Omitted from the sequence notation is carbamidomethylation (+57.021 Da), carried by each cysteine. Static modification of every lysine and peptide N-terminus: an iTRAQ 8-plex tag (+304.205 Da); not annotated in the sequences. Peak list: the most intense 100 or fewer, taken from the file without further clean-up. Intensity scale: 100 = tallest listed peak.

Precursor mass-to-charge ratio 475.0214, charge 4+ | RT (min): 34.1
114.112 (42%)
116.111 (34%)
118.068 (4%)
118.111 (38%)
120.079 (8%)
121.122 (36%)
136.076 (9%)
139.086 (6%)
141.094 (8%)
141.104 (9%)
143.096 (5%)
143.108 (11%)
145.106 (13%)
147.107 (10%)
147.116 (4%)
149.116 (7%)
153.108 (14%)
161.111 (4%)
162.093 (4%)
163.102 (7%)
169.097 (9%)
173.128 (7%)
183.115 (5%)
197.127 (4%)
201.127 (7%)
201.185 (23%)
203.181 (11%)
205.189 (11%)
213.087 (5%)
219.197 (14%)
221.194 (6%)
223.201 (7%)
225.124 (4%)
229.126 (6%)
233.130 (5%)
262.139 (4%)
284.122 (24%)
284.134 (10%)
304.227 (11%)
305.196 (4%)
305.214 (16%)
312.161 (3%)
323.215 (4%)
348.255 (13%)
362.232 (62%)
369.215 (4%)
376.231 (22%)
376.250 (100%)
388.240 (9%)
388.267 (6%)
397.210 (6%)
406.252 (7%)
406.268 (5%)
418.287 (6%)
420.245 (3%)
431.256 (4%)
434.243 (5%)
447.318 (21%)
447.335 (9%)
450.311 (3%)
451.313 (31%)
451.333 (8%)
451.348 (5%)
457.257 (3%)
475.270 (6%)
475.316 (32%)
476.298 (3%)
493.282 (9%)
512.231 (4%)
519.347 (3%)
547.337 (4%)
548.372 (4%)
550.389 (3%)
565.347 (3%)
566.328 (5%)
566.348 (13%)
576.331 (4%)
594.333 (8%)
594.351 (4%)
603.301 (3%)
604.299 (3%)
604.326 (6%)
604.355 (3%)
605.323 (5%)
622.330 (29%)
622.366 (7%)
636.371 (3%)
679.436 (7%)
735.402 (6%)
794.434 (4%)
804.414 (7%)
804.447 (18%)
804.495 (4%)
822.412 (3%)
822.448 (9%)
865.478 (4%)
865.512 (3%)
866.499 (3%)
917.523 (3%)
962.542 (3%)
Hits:
- TSEISIPADLDK (firm)
Chemical formula: C69[13C]14H141N19[15N]2O28
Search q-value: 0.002
Neutral mass: 1896.056 Da
Annotated peaks:
reporter ion 114.112
reporter ion 116.111
reporter ion 118.111
reporter ion 121.122
intact tag 305.214
b1 406.268
y1 451.313
b2 493.282
y2 566.348
a3 594.333
b3-H2O 604.326
b3 622.330
y3 679.436
b4 735.402
b5-H2O 804.447
b5 822.448
y5 865.478
b6-H2O 917.523
y6 962.542

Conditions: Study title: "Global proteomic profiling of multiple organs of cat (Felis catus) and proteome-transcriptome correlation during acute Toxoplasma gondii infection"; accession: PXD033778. The sample was sourced from Felis catus. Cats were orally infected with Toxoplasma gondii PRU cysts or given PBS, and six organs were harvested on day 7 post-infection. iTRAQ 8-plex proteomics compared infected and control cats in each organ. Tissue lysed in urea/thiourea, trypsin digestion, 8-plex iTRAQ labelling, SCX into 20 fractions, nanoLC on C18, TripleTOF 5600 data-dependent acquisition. Experimental condition: time: 7 days post-infection. Digested with trypsin. Instrument used: TripleTOF 5600.